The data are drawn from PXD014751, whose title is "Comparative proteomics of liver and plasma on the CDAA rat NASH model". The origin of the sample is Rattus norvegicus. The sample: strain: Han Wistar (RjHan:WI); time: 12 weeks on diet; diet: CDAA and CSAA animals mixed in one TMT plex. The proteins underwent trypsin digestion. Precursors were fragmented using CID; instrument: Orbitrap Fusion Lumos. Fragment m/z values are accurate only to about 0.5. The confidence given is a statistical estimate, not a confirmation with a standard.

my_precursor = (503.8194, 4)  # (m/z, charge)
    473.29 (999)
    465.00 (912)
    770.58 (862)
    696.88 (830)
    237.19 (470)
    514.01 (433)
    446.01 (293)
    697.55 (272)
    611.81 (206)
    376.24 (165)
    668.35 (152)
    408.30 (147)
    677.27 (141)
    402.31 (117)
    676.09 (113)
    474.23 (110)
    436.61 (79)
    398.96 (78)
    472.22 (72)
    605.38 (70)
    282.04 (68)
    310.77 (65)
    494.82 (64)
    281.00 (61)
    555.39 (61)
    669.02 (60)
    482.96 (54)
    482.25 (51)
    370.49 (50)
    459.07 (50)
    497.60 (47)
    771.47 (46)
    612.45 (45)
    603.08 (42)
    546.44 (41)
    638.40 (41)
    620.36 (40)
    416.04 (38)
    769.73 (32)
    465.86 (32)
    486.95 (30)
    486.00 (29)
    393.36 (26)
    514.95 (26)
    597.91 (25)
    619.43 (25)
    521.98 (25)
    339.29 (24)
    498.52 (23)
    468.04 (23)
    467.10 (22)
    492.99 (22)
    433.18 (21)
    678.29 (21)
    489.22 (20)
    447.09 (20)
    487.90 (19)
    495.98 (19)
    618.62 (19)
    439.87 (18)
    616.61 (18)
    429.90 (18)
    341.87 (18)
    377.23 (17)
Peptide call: (tmt)-K(tmt)LQHGSILGFPK(tmt)
Conf.: 99%
Chemical formula: C86[13C]12H161N20[15N]3O21
Calculated mass: 2011.2551 Da
Share of listed intensity explained: 72%
Cleavages seen: 5 of 11
Source protein: Glutamate dehydrogenase 1, mitochondrial (Glud1, P10860)
Neutral mass: 2011.248 Da
Termini: one end was not made by the enzyme
Order not shown by the fragments: K1-I7
Interpreted peaks: 473.29 y2 | 465.00 b9 3+ | 770.58 b10 2+ | 696.88 b9 2+ | 237.19 y2 2+ | 514.01 b10 3+ | 446.01 b8 3+ | 611.81 b7 2+ | 376.24 y1 | 668.35 b8 2+ | 408.30 b7 3+ | 677.27 y4 | 474.23 y2 isotope | 620.36 y3 | 678.29 y4 isotope | 377.23 y1 isotope